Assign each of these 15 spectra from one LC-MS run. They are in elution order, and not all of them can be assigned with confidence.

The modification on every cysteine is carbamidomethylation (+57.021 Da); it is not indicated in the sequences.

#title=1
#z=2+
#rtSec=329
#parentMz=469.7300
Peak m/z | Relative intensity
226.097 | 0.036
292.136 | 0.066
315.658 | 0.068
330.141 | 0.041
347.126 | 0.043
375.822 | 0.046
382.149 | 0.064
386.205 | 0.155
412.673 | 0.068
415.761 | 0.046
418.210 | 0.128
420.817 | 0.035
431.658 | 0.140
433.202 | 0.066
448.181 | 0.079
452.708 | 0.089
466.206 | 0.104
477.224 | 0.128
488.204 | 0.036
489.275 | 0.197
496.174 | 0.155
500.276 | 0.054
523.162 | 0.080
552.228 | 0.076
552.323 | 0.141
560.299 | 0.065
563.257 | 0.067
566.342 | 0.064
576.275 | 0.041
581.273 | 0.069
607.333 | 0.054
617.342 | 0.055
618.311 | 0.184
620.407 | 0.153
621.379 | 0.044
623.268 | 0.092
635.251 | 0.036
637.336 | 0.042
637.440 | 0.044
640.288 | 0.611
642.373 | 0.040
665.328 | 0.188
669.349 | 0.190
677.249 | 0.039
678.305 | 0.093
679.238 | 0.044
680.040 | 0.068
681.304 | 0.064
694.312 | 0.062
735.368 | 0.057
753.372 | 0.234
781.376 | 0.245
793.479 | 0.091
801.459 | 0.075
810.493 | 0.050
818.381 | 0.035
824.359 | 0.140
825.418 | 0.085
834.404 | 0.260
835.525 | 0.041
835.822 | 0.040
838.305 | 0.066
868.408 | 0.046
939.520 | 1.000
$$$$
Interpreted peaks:
  477.22 y4
  640.29 y5 +Y
  753.37 y6 +L
  678.31 b6
  623.27 y5-NH3
  735.37 y6-H2O
Suggested sequence: NALYESNK - medium, 80%

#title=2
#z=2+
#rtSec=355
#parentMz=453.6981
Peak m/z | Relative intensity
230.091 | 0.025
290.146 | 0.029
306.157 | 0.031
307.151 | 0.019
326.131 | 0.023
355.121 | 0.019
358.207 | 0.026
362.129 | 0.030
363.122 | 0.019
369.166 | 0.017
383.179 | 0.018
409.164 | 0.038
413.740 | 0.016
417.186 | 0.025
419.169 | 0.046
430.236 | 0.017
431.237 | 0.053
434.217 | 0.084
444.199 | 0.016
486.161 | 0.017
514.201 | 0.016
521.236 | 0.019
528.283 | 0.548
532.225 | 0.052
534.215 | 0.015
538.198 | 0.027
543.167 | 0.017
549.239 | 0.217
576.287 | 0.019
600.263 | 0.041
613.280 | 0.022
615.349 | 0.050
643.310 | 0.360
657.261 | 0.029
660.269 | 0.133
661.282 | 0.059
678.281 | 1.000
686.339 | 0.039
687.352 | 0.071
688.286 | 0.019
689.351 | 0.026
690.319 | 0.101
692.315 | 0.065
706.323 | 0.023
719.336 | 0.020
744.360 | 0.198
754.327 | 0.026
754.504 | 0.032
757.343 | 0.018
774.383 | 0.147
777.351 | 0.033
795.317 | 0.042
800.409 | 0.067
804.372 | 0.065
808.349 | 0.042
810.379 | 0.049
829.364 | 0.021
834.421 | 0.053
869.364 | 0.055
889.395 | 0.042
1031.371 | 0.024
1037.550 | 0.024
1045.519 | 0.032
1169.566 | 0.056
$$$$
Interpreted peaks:
  306.16 y2 +MR
  434.22 y3 +Q
  549.24 y4 +D
  678.28 y5 +E
  777.35 y6 +V
  417.19 y3-NH3
  660.27 y5-H2O
Suggested sequence: EVEDQMR - fairly high, 90%
Modifications: none; Calculated mass: 905.3913 Da; Intensity explained: 33%; Bonds covered: 5 of 6; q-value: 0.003; Protein match: Tubulin beta chain (PDIGIT_LOCUS981, A0A9W4XDQ7)

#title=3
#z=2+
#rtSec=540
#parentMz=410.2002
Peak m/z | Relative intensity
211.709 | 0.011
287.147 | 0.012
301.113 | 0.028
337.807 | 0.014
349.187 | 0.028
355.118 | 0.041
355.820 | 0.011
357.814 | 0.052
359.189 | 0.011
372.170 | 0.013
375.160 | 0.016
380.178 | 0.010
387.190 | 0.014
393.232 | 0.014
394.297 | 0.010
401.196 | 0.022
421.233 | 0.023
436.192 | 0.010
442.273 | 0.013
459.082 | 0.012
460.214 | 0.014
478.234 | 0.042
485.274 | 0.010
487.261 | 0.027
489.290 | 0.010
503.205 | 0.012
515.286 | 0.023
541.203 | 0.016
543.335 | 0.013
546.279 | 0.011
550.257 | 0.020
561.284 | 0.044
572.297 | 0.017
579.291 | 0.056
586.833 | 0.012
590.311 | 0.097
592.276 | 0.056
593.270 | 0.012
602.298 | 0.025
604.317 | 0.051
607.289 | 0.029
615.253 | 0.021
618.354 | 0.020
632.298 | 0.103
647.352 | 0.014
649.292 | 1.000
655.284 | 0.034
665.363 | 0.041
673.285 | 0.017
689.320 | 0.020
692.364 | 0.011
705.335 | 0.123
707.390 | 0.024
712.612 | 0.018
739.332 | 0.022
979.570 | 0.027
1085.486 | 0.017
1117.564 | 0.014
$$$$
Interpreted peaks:
  349.19 y3 +AMK
  478.23 y4 +E
  592.28 y5 +N
  649.29 y6 +G
  673.29 b7
  460.21 y4-H2O
  655.28 b7-H2O
  401.20 precursor-H2O++
  301.11 int(GNE)
Suggested sequence: GLGNEAMK - fairly high, 85%
Modifications: none; Calculated mass: 818.3956 Da; Intensity explained: 50%; Bonds covered: 5 of 7; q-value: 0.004; Protein match: STI1 domain-containing protein (PDIGIT_LOCUS1198, A0A9W4XDS8)

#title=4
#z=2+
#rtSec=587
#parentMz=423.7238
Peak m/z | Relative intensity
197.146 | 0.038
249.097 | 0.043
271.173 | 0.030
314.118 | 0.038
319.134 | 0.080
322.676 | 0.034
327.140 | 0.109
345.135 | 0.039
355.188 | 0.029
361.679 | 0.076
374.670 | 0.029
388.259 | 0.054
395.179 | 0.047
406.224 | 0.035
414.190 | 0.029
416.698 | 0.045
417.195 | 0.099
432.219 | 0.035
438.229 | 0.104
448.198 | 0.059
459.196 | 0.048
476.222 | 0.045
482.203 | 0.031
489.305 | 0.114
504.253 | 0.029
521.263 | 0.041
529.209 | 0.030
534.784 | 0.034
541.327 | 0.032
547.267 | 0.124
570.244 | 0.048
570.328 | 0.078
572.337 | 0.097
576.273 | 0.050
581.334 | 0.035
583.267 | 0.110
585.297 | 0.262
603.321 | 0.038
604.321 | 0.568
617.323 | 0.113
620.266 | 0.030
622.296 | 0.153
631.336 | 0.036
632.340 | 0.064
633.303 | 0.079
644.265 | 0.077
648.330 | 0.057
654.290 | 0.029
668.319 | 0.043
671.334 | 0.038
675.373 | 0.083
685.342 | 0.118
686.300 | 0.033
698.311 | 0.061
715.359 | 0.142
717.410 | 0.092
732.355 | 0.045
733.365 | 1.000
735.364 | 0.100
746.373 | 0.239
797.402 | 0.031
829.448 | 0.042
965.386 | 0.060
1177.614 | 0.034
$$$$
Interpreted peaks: none made
Suggested sequence: unknown

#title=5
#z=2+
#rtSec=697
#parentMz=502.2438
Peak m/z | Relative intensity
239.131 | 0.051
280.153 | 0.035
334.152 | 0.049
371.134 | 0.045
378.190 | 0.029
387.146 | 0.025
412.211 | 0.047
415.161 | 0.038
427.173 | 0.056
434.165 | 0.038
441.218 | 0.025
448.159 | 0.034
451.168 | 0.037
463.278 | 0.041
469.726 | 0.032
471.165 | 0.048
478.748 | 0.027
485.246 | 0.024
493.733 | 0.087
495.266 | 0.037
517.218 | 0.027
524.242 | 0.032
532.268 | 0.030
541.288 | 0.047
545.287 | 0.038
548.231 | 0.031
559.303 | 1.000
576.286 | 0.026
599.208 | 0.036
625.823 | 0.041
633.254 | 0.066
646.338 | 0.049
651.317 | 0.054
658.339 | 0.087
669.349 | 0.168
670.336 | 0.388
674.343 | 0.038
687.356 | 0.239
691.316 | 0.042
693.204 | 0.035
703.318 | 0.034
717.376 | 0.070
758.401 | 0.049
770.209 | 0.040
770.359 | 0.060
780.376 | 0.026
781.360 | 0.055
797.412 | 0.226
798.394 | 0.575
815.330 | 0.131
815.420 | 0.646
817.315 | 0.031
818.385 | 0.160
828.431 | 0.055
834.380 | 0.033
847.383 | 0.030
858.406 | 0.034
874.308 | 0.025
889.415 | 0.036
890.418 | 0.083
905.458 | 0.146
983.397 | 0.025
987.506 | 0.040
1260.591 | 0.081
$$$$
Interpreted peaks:
  559.30 y5
  280.15 y5++
  687.36 y6 +Q
  815.42 y7 +Q
  770.36 b7
  541.29 y5-H2O
  669.35 y6-H2O
  670.34 y6-NH3
  797.41 y7-H2O
  798.39 y7-NH3
  427.17 b4-H2O
  493.73 precursor-NH3++
Suggested sequence: GMQQPDLSK - medium, 80%

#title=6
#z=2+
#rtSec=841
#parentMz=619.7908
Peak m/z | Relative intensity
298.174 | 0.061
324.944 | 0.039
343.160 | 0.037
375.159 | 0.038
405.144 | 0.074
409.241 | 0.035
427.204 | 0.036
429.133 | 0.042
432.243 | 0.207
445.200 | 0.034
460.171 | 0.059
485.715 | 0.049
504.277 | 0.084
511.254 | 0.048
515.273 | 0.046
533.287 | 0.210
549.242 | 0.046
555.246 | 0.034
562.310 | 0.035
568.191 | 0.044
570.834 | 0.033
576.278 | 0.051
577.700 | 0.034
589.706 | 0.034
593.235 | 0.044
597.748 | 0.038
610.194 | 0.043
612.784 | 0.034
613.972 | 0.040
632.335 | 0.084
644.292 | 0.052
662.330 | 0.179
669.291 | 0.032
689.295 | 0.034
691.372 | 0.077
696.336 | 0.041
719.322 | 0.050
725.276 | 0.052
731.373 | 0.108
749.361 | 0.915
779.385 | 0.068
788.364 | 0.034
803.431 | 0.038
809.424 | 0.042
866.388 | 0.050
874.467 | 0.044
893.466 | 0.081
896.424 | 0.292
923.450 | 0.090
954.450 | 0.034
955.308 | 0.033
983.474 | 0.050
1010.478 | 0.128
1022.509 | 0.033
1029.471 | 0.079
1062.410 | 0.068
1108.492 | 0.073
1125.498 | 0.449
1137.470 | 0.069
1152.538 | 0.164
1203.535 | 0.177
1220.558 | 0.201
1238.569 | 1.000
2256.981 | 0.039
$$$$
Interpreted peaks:
  432.24 y4
  533.29 y5 +T
  662.33 y6 +E
  749.36 y7 +S
  896.42 y8 +F
  1010.48 y9 +N
  1125.50 y10 +D
  343.16 b3 +IDN
  515.27 y5-H2O
  1108.49 y10-NH3
Suggested sequence: IDNFSETPTSK - high, 99%
Modifications: none; Calculated mass: 1237.5826 Da; Intensity explained: 39%; Bonds covered: 7 of 10; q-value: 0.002; Protein match: Nucleolar protein 56 (PDIGIT_LOCUS11632, A0A9W4UQI1)

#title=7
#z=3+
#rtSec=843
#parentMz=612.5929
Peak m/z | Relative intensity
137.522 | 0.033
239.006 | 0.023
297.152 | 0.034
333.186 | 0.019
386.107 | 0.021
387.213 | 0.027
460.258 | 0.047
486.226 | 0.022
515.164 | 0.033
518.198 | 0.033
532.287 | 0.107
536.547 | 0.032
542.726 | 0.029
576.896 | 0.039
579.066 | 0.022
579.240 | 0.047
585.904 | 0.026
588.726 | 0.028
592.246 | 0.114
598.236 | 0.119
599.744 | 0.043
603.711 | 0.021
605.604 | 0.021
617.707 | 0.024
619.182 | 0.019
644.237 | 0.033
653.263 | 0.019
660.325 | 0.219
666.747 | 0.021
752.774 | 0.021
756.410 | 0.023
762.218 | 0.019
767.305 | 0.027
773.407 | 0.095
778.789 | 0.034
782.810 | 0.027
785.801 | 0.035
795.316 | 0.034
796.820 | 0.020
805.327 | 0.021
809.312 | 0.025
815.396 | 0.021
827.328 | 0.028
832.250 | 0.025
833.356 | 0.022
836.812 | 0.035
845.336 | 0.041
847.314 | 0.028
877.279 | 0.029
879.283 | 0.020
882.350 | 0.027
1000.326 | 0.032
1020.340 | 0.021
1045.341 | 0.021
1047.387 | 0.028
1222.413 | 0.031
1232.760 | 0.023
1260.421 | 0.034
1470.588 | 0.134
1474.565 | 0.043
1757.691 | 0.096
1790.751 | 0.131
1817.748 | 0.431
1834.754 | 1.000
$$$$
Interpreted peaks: none made
Suggested sequence: none found

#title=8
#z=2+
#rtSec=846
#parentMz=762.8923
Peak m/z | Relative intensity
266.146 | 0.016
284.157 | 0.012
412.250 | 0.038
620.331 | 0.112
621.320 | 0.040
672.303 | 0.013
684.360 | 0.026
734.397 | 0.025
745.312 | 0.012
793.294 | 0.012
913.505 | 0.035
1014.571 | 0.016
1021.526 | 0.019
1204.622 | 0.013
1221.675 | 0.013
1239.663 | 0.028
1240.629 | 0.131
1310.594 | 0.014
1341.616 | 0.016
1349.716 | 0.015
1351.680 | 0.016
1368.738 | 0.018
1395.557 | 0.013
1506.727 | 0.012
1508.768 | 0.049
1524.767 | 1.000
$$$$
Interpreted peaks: none made
Suggested sequence: no reliable match

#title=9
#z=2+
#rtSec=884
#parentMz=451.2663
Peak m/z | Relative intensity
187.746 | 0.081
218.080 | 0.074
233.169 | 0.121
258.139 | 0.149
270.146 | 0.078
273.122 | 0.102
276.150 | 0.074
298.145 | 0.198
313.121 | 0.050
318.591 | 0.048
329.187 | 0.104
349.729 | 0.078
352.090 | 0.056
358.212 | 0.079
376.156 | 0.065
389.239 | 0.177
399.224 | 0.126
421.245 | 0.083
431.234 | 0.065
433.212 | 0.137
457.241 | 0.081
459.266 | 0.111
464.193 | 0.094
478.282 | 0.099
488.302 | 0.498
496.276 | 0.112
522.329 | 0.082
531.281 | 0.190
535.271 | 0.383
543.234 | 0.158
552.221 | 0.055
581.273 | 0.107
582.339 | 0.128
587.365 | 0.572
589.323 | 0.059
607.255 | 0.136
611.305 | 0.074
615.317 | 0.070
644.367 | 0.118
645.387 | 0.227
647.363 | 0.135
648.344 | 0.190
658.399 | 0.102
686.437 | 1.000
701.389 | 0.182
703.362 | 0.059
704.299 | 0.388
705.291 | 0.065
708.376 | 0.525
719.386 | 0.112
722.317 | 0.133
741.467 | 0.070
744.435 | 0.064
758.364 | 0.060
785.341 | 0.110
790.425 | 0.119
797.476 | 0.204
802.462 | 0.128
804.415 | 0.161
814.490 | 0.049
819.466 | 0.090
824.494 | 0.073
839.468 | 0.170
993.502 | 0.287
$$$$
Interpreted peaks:
  276.15 y2 +EK
  389.24 y3 +L
  488.30 y4 +V
  587.37 y5 +V
  686.44 y6 +V
  814.49 y7 +Q
  258.14 y2-H2O
  797.48 y7-NH3
  496.28 b5-NH3
Suggested sequence: SQVVVLEK - high, 98%
Modifications: none; Calculated mass: 900.5280 Da; Intensity explained: 29%; Bonds covered: 6 of 7; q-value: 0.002; Protein match: AB hydrolase-1 domain-containing protein (PDIGIT_LOCUS6891, A0A9W4UCT0)

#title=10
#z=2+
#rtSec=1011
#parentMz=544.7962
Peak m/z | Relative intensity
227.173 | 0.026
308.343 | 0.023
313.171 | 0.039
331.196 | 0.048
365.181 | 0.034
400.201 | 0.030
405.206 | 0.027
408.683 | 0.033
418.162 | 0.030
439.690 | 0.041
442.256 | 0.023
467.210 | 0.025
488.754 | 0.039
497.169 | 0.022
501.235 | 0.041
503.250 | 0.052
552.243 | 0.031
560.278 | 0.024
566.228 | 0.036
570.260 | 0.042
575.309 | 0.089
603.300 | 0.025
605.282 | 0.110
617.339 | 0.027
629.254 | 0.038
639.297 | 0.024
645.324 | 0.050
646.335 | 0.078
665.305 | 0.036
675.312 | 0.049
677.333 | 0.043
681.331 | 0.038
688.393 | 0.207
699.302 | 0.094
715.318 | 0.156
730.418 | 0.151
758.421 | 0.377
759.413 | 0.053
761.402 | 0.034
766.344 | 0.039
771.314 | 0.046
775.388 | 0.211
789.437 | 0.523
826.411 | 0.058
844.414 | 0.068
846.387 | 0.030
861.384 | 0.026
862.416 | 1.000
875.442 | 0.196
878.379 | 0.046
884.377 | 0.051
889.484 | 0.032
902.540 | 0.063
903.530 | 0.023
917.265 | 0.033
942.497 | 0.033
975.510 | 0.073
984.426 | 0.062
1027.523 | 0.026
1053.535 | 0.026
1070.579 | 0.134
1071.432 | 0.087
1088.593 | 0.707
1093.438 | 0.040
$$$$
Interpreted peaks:
  405.21 y4
  605.28 y6 +AE
  775.39 y8 +GL
  862.42 y9 +S
  975.51 y10 +L
  227.17 b2 +LL
  942.50 b10
  844.41 y9-H2O
  1088.59 precursor
Suggested sequence: LLSGLAESGNK - fairly high, 85%
Modifications: none; Calculated mass: 1087.5873 Da; Intensity explained: 38%; Bonds covered: 6 of 10; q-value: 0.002; Protein match: Condensin complex subunit 2 (PDIGIT_LOCUS15012, A0A9W4XZ99)

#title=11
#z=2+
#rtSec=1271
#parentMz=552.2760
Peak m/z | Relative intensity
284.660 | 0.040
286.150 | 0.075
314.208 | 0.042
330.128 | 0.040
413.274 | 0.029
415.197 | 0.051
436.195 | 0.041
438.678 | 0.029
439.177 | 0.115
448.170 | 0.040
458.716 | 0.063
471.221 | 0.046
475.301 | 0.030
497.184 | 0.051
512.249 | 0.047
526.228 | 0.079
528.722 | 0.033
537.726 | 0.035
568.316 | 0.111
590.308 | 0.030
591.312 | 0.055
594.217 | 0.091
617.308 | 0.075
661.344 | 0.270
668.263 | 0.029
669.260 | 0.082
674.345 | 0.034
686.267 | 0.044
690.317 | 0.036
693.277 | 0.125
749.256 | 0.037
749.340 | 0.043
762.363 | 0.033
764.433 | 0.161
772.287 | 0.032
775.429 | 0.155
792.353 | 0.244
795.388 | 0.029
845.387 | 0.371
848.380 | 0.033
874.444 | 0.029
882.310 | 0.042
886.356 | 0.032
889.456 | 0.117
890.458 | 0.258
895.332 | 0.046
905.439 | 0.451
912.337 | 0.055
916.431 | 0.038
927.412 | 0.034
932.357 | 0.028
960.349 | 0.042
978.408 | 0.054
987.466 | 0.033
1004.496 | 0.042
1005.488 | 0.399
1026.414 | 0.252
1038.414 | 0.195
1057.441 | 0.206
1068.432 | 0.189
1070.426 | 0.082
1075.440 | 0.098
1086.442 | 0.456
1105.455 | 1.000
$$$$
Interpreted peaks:
  590.31 y5
  661.34 y6 +A
  889.46 y8 +DL
  1004.50 y9 +D
  330.13 b3 +VDD
  987.47 y9-NH3
Suggested sequence: VDDLADQLSK - medium, 75%

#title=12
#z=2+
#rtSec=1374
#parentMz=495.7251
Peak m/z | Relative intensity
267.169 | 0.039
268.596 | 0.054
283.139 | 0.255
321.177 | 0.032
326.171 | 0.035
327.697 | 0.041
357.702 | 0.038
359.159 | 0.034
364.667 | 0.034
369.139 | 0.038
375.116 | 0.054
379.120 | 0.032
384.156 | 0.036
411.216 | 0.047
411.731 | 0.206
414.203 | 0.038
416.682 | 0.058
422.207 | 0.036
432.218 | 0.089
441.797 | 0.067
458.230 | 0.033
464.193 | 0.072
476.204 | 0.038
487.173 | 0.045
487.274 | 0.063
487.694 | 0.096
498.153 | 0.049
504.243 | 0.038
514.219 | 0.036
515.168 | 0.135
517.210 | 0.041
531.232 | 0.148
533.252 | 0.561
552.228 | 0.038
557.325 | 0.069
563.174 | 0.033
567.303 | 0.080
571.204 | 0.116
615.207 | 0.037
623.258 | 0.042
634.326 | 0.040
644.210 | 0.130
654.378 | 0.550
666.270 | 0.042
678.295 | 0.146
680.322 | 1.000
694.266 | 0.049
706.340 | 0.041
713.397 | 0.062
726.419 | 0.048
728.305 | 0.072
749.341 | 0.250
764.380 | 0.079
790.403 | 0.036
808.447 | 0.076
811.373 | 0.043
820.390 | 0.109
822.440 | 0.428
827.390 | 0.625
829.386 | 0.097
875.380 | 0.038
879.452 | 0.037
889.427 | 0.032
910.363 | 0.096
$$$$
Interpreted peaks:
  321.18 y3 +SSK
  533.25 y5 +PD
  680.32 y6 +F
  827.39 y7 +F
  414.20 y7++
  283.14 a2
Suggested sequence: YFFPDSSK - low, 55%

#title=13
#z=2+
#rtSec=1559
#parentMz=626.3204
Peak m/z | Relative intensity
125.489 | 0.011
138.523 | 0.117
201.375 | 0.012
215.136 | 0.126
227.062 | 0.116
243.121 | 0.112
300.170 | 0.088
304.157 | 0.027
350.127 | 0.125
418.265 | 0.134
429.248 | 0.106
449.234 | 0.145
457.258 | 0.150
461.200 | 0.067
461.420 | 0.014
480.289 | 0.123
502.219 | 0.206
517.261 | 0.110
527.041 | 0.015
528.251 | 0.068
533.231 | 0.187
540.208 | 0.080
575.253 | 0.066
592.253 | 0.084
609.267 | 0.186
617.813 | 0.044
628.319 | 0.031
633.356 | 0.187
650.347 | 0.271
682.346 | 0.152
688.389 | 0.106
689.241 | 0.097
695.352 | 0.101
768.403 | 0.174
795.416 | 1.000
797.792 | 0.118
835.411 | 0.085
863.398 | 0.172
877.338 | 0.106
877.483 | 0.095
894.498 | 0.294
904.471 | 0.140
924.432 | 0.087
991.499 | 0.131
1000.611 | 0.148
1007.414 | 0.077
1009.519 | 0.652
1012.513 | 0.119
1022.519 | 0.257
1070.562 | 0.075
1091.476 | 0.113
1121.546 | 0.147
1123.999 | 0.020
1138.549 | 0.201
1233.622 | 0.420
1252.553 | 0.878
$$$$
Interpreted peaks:
  418.27 y4
  795.42 y7 +YDV
  894.50 y8 +V
  1009.52 y9 +D
  1138.55 y10 +E
  877.48 y8-NH3
  991.50 y9-H2O
  1121.55 y10-NH3
  215.14 a2
  617.81 precursor-NH3++
Suggested sequence: LEDVYDVTVAK - medium, 70%

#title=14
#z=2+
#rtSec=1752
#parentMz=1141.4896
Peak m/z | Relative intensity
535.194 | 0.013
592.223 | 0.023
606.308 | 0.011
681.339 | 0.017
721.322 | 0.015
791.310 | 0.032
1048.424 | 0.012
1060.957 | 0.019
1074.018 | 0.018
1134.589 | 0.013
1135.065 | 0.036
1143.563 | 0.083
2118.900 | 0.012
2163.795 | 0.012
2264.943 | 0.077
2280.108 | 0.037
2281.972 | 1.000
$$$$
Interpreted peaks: none made
Suggested sequence: unidentified

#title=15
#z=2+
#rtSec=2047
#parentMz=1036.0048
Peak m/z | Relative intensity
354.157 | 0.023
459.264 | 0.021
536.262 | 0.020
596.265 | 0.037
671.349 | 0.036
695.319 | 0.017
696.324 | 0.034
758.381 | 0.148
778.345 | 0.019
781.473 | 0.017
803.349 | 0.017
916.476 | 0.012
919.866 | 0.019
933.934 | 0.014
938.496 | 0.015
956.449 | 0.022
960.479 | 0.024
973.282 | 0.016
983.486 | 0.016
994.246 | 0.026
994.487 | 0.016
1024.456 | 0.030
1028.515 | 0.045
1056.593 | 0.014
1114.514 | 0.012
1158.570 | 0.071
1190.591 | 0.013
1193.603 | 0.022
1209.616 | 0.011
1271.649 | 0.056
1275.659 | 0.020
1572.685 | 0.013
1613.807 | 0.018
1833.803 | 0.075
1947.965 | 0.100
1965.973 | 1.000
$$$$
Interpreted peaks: none made
Suggested sequence: not identified

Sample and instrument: The sample analysed here came from Periconia digitata. The sample: strain: Y3 (CNCM I-4278); material: mycelium. The digest was prepared with trypsin. MS used: timsTOF Pro.